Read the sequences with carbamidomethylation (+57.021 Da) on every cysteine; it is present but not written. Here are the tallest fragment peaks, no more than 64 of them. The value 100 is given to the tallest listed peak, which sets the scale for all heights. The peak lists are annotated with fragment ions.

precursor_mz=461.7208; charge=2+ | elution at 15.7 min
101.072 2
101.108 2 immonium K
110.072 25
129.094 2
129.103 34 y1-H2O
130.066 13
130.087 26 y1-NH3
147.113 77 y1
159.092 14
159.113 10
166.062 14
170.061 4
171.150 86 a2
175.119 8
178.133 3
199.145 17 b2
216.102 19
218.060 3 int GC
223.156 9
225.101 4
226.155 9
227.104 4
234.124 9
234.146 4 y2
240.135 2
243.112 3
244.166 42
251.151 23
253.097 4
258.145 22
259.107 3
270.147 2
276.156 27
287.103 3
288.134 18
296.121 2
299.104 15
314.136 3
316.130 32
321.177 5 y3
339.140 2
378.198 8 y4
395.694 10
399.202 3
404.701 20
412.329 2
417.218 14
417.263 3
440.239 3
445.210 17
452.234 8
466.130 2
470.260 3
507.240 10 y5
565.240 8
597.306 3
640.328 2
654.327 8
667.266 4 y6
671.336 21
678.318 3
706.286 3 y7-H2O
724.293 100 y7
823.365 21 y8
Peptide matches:
1. VVGCEGSSK: confident
Elemental formula: C36H63N11O15S; Theoretical neutral mass: 921.4226 Da; Mass error: +4.8 ppm; Share of listed intensity explained: 45%; Backbone bonds with an ion: 8 of 8; Source protein: Intermembrane lipid transfer protein VPS13C (VPS13C, Q709C8); Position in protein: 2922-2930; Taxon: Homo sapiens; Observed mass: 921.427 Da

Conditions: The biological source of the sample is Homo sapiens. Sample details: material: cell line; strain: IGROV1. The digest was prepared with trypsin. These are HCD spectra.